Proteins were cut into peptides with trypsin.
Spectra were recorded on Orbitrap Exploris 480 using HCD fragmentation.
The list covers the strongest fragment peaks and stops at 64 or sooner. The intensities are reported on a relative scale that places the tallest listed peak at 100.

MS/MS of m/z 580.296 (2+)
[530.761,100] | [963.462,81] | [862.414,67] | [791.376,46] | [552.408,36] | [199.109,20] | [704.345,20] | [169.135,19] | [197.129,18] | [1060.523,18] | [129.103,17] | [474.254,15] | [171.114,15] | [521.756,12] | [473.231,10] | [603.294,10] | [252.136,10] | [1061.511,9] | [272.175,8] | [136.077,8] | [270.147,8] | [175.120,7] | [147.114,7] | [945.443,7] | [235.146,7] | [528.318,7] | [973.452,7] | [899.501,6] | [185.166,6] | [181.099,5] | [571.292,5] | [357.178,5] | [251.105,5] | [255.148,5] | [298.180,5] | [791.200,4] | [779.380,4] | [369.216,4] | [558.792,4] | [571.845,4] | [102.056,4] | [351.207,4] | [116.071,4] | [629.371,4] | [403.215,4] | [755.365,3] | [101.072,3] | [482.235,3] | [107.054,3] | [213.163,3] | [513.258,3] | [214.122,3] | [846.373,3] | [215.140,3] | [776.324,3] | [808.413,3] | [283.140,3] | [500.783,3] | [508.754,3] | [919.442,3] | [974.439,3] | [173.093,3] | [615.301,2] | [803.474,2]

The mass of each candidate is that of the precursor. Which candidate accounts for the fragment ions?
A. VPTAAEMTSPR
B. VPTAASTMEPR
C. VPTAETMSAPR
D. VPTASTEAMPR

Answer: D
b and y ions with a match: 11 for A, 11 for B, 11 for C and 15 for D.

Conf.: 0.99
Peak identities: imm(E) at 102.056 | a2 at 169.135 | PT-CO internal at 171.114 | TA internal at 173.093 | y1 at 175.120 | PT-H2O internal at 181.099 | b2 at 197.129 | PT internal at 199.109 | PTA-H2O internal at 252.136 | y2-NH3 at 255.148 | PTA internal at 270.147 | y2 at 272.175 | b3 at 298.180 | b4-H2O at 351.207 | PTAS internal at 357.178 | b4 at 369.216 | y3 at 403.215 | y9-H2O^2 at 473.231 | y4 at 474.254 | y9^2 at 482.235 | y10-H2O^2 at 521.756 | y10^2 at 530.761 | precursor-H2O^2 at 571.292 | y5 at 603.294 | y6 at 704.345 | y7 at 791.376 | y8 at 862.414 | y9 at 963.462 | y10 at 1060.523